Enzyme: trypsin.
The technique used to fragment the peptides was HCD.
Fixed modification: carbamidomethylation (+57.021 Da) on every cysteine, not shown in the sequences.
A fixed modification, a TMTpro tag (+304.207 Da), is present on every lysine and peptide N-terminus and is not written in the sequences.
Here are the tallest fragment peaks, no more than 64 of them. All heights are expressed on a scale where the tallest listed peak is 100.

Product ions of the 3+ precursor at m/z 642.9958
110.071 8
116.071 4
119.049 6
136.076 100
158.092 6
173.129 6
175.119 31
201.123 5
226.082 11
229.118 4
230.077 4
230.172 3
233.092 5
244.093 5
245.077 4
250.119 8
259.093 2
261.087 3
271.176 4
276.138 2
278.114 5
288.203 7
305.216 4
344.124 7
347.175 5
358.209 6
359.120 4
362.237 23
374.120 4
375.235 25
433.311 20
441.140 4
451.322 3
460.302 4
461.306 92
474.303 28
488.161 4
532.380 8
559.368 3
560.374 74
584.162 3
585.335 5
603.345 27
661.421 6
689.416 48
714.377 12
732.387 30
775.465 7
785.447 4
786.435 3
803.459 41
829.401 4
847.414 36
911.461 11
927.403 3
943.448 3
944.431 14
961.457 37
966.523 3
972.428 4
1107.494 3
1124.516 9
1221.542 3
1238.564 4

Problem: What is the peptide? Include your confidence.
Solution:
* GVVENYNDEEVSIR | 99%

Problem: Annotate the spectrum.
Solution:
imm(Y): 136.076
y1-NH3: 158.092
internal-SI-CO: 173.129
y1: 175.119
internal-SI: 201.123
internal-EN-H2O: 226.082
internal-VE: 229.118
internal-ND: 230.077
internal-EN: 244.093
internal-DE: 245.077
internal-NY-CO: 250.119
internal-EE: 259.093
y2-NH3: 271.176
internal-NY: 278.114
y2: 288.203
intact tag: 305.216
y3-NH3: 358.209
internal-NDE: 359.120
b1: 362.237
internal-DEE: 374.120
y3: 375.235
a2: 433.311
b2: 461.306
y4: 474.303
internal-NDEE: 488.161
a3: 532.380
b3: 560.374
y5-H2O: 585.335
y5: 603.345
a4: 661.421
b4: 689.416
y6-H2O: 714.377
y6: 732.387
a5: 775.465
b5-H2O: 785.447
b5-NH3: 786.435
b5: 803.459
y7-H2O: 829.401
y7: 847.414
y8-H2O: 943.448
y8-NH3: 944.431
y8: 961.457
b6: 966.523
y9-NH3: 1107.494
y9: 1124.516
y10-NH3: 1221.542
y10: 1238.564